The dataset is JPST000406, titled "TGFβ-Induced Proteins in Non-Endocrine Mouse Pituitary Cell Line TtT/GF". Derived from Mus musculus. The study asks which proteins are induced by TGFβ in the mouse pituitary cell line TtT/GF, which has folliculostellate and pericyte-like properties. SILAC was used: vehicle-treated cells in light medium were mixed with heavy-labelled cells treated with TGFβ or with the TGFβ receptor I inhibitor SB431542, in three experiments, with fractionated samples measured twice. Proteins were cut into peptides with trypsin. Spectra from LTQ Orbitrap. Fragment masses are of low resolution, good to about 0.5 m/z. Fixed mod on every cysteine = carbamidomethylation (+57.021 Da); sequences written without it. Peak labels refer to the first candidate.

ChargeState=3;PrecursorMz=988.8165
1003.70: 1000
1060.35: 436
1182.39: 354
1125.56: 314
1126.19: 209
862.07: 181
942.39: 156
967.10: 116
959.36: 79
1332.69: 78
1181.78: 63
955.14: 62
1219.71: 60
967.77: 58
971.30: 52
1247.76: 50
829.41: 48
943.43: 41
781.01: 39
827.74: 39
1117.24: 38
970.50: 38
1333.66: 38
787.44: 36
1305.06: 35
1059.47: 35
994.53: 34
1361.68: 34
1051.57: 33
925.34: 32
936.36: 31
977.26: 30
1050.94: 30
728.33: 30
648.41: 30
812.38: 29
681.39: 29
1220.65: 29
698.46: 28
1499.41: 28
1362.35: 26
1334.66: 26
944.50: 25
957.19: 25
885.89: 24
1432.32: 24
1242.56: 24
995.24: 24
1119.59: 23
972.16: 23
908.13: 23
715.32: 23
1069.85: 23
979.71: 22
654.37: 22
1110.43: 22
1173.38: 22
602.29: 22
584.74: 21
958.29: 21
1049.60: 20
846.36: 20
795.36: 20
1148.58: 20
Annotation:
1003.70 → y18(2+)
1060.35 → y19(2+)
1182.39 → y21(2+)
1125.56 → y20(2+)
862.07 → y15(2+)
942.39 → b8-NH3
955.14 → y17(2+)
1219.71 → y11
1247.76 → y22(2+)
829.41 → b7-NH3
943.43 → b8-NH3 isotope
781.01 → y14(2+)
728.33 → y6
1220.65 → y11 isotope
715.32 → b6
602.29 → b5
846.36 → b7
1148.58 → y10
Top hit: LENNMLMLPSVR(+6)PEDAGTYVCTATNR(+6) (99%)
Mods: a heavy SILAC label on R12 and a heavy SILAC label on R26
Calculated mass: 2963.4342 Da
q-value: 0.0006
Measured neutral mass: 2963.428 Da
Stretches of unproven order: L1-N4, S10-V11, P13-D15, G17-V20, C21-R26